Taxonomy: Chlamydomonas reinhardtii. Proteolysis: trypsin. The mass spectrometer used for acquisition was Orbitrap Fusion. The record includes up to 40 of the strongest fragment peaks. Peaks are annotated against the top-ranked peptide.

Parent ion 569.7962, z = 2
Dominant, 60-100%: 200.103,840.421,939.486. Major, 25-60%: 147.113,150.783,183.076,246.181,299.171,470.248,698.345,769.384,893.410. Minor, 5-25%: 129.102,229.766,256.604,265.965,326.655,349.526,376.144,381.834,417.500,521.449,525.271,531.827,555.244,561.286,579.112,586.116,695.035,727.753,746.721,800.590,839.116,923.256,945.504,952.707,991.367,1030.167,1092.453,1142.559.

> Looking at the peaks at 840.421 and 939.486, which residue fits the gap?
The match is valine (V): gap 99.065, residue mass 99.068.

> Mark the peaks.
129.102: y1-H2O; 147.113: y1; 183.076: b2-NH3; 200.103: b2; 246.181: y2; 299.171: b3; 470.248: y9^2; 525.271: y10-H2O^2; 561.286: y5; 698.345: y6; 769.384: y7; 840.421: y8; 893.410: b9; 939.486: y9

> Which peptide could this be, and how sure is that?
AQVAAHGEEVK
Chance of being right: 99%

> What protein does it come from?
asparagine--tRNA ligase (CHLRE_03g193800v5, A0A2K3DYJ4), residues 161 to 171.

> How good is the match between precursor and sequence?
Calc. m/z 569.7962, error 0.0 ppm.

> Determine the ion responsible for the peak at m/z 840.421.
At m/z 840.421 the ion is y8, which denotes the last 8 residues (AAHGEEVK), charge 1+.

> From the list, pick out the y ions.
y1, y2, y5, y6, y7, y8 and y9.